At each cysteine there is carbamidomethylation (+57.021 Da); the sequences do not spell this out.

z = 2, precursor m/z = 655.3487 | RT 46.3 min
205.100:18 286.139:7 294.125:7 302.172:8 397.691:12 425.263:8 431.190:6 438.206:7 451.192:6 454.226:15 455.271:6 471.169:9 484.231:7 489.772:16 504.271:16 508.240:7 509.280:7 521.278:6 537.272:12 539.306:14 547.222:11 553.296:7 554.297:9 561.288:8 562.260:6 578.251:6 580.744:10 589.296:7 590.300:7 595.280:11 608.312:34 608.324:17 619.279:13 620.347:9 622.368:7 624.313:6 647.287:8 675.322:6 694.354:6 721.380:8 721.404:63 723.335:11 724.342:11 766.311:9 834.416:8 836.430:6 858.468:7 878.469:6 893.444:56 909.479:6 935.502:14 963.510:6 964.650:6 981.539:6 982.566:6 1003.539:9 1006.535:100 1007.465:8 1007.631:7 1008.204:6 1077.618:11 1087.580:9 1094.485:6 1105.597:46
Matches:
1) AVGATHAIGDLVW (prob. 0.99)
Precursor error: +0.2 ppm
Explained intensity: 47%
Cleavages seen: 6 of 12
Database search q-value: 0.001
Source protein: HAD superfamily sugar phosphatase (CCNA_00742, A0A0H3C7P2)
Protein's organism: Caulobacter vibrioides
Cleavage: one end was not made by the enzyme
Annotation: 1006.535 [b11] | 721.404 [b8] | 893.444 [b10] | 1105.597 [b12] | 608.312 [b7] | 205.100 [y1] | 537.272 [b6] | 1087.580 [b12-H2O] | 561.288 [y11-H2O²⁺] | 286.139 [internal IGD] | 590.300 [b7-H2O] | 589.296 [y5] | 509.280 [a6] | 553.296 [b12²⁺]

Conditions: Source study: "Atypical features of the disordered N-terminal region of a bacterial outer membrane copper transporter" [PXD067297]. The origin of the sample is Caulobacter vibrioides NA1000. Sample conditions: strain: NA1000; medium: PYE. Peptides were produced with trypsin as the protease. Note that the instrument was timsTOF Pro.